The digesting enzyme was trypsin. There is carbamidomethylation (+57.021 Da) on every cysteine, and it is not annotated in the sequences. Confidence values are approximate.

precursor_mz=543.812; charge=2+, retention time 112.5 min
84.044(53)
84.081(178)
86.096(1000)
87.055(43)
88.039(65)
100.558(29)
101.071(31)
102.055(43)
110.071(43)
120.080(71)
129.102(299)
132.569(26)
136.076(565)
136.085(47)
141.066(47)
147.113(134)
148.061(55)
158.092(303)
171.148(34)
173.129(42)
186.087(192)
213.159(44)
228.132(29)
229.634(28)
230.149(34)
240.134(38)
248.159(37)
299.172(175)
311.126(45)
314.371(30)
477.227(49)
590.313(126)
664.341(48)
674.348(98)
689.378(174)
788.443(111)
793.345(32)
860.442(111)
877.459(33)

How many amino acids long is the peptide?
10 amino acid residues.

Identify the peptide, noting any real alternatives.
NALVVLNDTK - 0.99

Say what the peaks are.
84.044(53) unassigned
84.081(178) imm K-NH3
86.096(1000) imm L/I
87.055(43) a1
88.039(65) imm D
100.558(29) unassigned
101.071(31) unassigned
102.055(43) unassigned
110.071(43) unassigned
120.080(71) unassigned
129.102(299) y1-H2O
132.569(26) unassigned
136.076(565) unassigned
136.085(47) unassigned
141.066(47) unassigned
147.113(134) y1
148.061(55) unassigned
158.092(303) a2
171.148(34) unassigned
173.129(42) unassigned
186.087(192) b2
213.159(44) internal-LV
228.132(29) internal-LN
229.634(28) unassigned
230.149(34) y2-H2O
240.134(38) unassigned
248.159(37) y2
299.172(175) b3
311.126(45) unassigned
314.371(30) unassigned
477.227(49) y4
590.313(126) y5
664.341(48) unassigned
674.348(98) unassigned
689.378(174) y6
788.443(111) y7
793.345(32) unassigned
860.442(111) unassigned
877.459(33) unassigned

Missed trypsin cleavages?
None.

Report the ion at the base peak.
m/z 86.096 corresponds to imm L/I, i.e. the immonium ion of leucine or isoleucine.